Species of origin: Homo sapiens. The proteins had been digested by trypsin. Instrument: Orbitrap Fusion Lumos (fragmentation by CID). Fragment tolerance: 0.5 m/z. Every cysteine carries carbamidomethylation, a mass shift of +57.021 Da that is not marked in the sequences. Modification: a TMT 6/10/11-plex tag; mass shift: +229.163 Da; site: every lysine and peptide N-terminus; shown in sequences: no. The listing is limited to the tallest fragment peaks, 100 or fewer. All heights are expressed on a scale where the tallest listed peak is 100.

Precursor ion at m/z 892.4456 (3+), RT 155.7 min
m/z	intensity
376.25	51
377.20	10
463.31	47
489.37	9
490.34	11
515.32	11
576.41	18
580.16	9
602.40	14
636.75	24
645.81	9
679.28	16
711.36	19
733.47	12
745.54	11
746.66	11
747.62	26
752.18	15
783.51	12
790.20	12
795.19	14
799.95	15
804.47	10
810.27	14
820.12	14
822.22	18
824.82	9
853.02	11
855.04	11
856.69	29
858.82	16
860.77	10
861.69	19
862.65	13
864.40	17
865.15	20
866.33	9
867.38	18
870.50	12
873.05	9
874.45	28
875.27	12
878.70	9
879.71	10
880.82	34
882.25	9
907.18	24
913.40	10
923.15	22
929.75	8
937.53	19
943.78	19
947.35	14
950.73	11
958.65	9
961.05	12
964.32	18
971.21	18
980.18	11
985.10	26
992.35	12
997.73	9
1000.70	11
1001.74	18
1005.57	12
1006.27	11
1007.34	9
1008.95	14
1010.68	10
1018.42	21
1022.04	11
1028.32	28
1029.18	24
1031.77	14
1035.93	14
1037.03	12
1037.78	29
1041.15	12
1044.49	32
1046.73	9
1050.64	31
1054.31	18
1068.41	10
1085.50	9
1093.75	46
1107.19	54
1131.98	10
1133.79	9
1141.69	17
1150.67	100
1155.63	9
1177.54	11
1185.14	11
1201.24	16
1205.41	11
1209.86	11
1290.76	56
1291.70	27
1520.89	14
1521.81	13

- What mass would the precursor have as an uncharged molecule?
  2674.315 Da, calculated as (m/z − 1.00728) × 3.

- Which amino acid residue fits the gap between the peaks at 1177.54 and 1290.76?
  Subtraction gives 113.22, which matches the residue mass of leucine or isoleucine (L/I) (113.08).

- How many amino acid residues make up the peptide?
  20 amino acid residues.

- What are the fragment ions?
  [(376.25, "y1+"), (377.20, "y1+ isotope"), (463.31, "y2+"), (515.32, "b3+"), (576.41, "y3+"), (645.81, "b10++"), (711.36, "b5+"), (804.47, "b13++ or y5-H2O+"), (874.45, "b6+"), (875.27, "b6+ isotope"), (937.53, "y6+"), (985.10, "b16++"), (1050.64, "b17++"), (1068.41, "y7+"), (1107.19, "b18++"), (1150.67, "b19++"), (1155.63, "y8+"), (1177.54, "b9+"), (1290.76, "b10+"), (1291.70, "b10+ isotope")]

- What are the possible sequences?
  LGDPVYDSTITESMDDMLSK
Estimated probability: 0.99

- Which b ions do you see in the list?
  b3, b5, b6, b9, b10, b16, b17, b18 and b19.

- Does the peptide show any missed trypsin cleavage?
  No missed sites.

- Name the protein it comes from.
  Glutathione hydrolase 7 (GGT7, Q9UJ14), residues 422 to 441.